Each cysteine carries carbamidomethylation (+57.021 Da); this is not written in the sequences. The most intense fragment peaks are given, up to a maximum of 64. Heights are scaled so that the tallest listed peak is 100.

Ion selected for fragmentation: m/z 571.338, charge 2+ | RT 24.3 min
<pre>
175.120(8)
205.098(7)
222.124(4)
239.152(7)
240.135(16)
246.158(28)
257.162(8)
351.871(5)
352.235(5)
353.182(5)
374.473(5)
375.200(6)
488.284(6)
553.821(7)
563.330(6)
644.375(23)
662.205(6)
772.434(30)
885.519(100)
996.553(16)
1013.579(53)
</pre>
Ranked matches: {"KQIQK[Formyl]LEAR": "45%", "KQLQK[Formyl]LEAR": "45%"}
Peak assignments (top candidate): 175.120 -> y1; 239.152 -> b2-H2O; 240.135 -> b2-NH3; 246.158 -> y2; 257.162 -> b2; 352.235 -> b3-H2O; 375.200 -> y3; 488.284 -> y4; 644.375 -> y5; 772.434 -> y6; 885.519 -> y7; 996.553 -> y8-NH3; 1013.579 -> y8

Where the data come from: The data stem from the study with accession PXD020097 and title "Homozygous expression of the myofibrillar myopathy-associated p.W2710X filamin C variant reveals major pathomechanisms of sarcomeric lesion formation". Sample source (organism): Mus musculus. Sample conditions: material: soleus muscle fiber sarcoplasm, laser-microdissected; extract: tryptic digest. Protease: trypsin. Data acquired on Q Exactive.